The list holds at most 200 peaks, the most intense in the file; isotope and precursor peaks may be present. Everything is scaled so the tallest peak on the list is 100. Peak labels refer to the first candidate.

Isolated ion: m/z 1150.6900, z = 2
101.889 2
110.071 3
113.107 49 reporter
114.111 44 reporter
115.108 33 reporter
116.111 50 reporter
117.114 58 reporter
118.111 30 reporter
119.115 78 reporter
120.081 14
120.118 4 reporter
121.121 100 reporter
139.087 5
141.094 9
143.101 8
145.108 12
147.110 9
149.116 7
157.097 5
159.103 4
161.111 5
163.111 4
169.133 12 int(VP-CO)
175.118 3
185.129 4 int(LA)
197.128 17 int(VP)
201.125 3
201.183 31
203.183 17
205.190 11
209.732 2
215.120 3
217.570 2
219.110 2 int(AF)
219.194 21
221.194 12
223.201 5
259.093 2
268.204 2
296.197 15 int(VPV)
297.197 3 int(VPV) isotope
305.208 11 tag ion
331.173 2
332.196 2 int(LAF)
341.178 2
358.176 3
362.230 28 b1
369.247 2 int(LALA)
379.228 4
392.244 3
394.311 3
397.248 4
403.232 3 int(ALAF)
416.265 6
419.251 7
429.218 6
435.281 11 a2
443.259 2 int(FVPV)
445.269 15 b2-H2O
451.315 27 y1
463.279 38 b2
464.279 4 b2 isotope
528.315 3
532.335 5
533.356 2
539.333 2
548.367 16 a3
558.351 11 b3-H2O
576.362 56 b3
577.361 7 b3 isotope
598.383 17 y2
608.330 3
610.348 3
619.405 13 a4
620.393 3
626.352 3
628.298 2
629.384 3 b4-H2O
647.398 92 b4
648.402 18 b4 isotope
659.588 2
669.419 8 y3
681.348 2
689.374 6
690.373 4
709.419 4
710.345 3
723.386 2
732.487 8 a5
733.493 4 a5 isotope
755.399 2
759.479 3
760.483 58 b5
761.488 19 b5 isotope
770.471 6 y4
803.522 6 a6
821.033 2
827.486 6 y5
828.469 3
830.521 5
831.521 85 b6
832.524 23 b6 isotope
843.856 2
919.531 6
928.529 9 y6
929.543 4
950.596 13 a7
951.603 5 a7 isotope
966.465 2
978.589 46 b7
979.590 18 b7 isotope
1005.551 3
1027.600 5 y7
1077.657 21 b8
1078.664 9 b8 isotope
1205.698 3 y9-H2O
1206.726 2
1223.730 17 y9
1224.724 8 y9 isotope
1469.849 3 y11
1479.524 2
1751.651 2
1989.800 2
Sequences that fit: {"(+304.21)-GTLALAFVPVVTGTAFK(+304.21)": 0.99}
Mods: an iTRAQ 8-plex tag on the N-terminus and an iTRAQ 8-plex tag on K17
Mass error: -4.8 ppm
Explained intensity: 79%
Bond coverage: 15 of 16
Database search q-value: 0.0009
From protein: Elongation factor G, mitochondrial (PHATRDRAFT_11189, B7FVU7)
Location: 277-293
Stretches of unproven order: P9-V10

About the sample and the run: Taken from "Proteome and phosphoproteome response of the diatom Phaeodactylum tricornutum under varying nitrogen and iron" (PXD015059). Biological source: Phaeodactylum tricornutum. The sample: material: cells. Proteins were proteolysed with trypsin. The instrument used was LTQ Orbitrap Velos.